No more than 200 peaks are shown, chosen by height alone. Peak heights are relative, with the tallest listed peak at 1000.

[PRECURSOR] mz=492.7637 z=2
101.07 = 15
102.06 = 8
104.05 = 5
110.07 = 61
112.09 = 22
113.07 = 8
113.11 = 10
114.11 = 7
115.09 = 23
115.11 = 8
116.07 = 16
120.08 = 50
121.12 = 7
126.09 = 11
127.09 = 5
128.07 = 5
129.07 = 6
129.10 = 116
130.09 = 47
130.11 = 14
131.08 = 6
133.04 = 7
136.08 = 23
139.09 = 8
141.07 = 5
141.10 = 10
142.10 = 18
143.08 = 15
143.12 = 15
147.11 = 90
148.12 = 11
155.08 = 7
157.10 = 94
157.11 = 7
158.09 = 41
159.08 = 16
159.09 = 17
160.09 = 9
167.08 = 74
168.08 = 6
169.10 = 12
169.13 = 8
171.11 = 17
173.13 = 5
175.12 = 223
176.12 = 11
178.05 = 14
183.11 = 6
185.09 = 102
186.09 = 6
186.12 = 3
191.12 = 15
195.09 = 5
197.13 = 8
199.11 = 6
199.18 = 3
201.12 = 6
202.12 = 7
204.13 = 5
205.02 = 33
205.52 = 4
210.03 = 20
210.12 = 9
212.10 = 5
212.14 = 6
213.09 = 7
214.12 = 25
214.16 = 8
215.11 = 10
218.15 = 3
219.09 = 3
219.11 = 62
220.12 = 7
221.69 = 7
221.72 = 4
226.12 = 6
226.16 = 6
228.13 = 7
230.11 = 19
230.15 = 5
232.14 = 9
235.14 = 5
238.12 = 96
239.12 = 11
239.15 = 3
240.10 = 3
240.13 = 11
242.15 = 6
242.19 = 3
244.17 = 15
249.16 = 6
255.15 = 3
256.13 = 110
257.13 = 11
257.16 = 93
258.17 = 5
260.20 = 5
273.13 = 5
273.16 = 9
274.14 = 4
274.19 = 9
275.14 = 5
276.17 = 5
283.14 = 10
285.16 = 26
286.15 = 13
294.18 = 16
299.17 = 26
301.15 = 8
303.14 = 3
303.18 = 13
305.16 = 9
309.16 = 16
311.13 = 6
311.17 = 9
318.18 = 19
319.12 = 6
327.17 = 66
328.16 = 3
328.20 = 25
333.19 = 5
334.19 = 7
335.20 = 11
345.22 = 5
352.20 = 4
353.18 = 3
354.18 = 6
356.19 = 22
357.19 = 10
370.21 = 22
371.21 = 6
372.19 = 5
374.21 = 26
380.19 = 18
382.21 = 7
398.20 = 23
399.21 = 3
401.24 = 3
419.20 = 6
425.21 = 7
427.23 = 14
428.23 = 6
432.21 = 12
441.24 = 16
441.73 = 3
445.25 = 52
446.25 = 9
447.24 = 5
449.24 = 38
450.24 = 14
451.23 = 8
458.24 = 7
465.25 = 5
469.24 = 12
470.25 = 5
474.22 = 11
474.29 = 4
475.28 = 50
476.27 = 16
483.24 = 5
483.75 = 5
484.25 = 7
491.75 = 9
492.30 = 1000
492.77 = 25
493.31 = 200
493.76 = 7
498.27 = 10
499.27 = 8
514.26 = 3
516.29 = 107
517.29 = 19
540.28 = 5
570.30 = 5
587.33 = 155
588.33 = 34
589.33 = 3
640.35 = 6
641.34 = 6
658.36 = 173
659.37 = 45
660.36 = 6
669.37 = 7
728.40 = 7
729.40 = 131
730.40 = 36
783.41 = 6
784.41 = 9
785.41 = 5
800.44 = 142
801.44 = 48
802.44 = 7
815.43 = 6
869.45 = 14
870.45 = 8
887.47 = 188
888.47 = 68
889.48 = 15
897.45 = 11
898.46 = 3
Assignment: PSAAAAAAAAGR
Reliability: 0.99
Competing matches: nothing close
Elemental formula: C40H69N15O14; Monoisotopic mass: 983.5148 Da; Precursor mass error: -2.0 ppm; From protein: Polypyrimidine tract-binding protein 1 (PTBP1, P26599); Position in protein: 340-351; Taxon: Homo sapiens; Residues the ladder does not order: none
Interpreted peaks: 175.12 (y1+), 887.47 (y11+), 658.36 (y8+), 587.33 (y7+), 800.44 (y10+), 729.40 (y9+), 256.13 (b3+), 516.29 (y6+), 185.09 (b2+), 238.12 (b3-H2O+), 157.10 (a2+), 167.08 (b2-H2O+), 888.47 (y11+ isotope), 327.17 (b4+), 445.25 (y5+), 801.44 (y10+ isotope), 659.37 (y8+ isotope), 158.09 (y1-NH3+), 730.40 (y9+ isotope), 588.33 (y7+ isotope), 299.17 (a4+), 374.21 (y4+), 285.16 (internal AAAA), 492.77 (p++), 214.12 (internal AAA), 115.09 (internal AA-CO), 398.20 (b5+), 370.21 (a5+), 112.09 (immonium R-NH3), 230.11 (internal SAA), 517.29 (y6+ isotope), 380.19 (b5-H2O+), 159.08 (internal SA), 309.16 (b4-H2O+), 143.08 (internal AA), 889.48 (y11+ 2nd isotope), 101.07 (internal AG-CO), 869.45 (y11-H2O+), 303.18 (y3+), 286.15 (y3-NH3+), 469.24 (b6+), 176.12 (y1+ isotope), 239.12 (b3-H2O+ isotope), 257.13 (b3+ isotope), 357.19 (y4-NH3+), 215.11 (y2-NH3+), 232.14 (y2+), 870.45 (y11-H2O+ isotope), 451.23 (b6-H2O+), 301.15 (internal SAAA), 484.25 (p-NH3++), 228.13 (a3+), 802.44 (y10+ 2nd isotope), 157.11 (y1-H2O+), 131.08 (internal SA-CO), 186.09 (b2+ isotope), 168.08 (b2-H2O+ isotope), 660.36 (y8+ 2nd isotope), 641.34 (y8-NH3+), 129.07 (internal AG), 783.41 (y10-NH3+), 371.21 (a5+ isotope), 540.28 (b7+), 570.30 (y7-NH3+), 212.10 (internal SAA-H2O), 141.07 (internal SA-H2O), 399.21 (b5+ isotope), 589.33 (y7+ 2nd isotope)

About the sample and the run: The sample was sourced from Homo sapiens. Sample conditions: material: liver tissue; method: LC-MS/MS, Q Exactive HF. The data were collected using HCD fragmentation.